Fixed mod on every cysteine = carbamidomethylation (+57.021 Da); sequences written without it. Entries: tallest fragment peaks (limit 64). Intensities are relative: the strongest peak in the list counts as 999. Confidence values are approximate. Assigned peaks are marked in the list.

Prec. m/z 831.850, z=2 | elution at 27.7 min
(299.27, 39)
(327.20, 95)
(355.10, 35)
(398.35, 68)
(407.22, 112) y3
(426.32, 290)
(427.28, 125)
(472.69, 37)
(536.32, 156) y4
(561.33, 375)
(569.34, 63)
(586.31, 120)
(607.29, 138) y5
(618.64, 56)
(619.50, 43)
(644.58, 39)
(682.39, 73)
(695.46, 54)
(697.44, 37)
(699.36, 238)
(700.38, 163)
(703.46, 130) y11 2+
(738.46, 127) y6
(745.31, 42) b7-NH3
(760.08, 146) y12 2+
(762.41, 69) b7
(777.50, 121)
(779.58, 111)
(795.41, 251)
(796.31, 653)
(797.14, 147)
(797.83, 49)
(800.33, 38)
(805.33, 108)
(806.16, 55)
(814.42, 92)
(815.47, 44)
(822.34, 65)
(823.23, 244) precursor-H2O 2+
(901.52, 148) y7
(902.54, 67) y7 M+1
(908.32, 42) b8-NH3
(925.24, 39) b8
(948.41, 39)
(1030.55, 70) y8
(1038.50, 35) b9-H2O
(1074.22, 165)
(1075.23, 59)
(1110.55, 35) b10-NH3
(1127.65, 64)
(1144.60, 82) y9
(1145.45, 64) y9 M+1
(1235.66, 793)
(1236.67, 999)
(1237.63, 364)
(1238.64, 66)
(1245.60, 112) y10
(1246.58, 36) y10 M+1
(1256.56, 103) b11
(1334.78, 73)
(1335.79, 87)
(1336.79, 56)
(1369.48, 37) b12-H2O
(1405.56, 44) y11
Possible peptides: {"GSLCTNEYMAEMTR": 0.99}
PTMs: only the fixed ones; Calculated monoisotopic mass: 1661.6848 Da; Cleavages seen: 10 of 13; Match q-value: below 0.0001; Observed mass: 1661.685 Da; Residues whose order the peaks leave open: G1-S2, M12-R14

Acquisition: Origin (species): Eubacterium limosum. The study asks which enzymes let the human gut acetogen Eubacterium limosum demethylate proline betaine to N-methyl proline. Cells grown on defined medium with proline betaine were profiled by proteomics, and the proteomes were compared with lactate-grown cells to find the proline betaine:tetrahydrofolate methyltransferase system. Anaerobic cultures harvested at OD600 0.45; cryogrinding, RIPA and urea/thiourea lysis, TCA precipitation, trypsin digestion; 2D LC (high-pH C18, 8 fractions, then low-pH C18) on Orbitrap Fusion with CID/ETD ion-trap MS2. Recorded for this sample: strain: ATCC 8486; material: cells; medium: defined medium with 50 mM proline betaine; treatment: growth substrate proline betaine. Enzymatic digestion was performed using trypsin. Instrument used: Orbitrap Fusion. Fragment m/z values are accurate only to about 0.5.